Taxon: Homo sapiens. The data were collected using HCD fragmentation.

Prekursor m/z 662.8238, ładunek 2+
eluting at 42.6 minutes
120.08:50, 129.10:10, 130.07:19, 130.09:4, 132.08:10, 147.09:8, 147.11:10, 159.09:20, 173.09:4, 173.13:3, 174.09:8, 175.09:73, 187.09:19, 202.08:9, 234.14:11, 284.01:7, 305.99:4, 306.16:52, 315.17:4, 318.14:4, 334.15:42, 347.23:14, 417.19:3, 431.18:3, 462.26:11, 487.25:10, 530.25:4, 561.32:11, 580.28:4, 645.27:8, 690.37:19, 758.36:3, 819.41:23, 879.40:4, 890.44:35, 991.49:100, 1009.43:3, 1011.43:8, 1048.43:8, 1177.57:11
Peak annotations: 120.08 imm F | 129.10 y1-H2O | 130.09 y1-NH3 | 147.11 y1 | 159.09 imm W | 173.09 internal TA | 234.14 y2 | 306.16 a2 | 334.15 b2 | 347.23 y3 | 417.19 b3-H2O | 431.18 internal TAEE | 462.26 y4 | 487.25 y9-H2O^2 | 561.32 y5 | 580.28 y10-H2O^2 | 690.37 y6 | 819.41 y7 | 890.44 y8 | 991.49 y9 | 1177.57 y10
Assignment: FWTAEEVDLSK [99%]
Modified residues: none | Molecular formula: C61H89N13O20 | Calculated mass: 1323.6347 Da | Precursor error: -1.2 ppm | Neutral mass: 1323.633 Da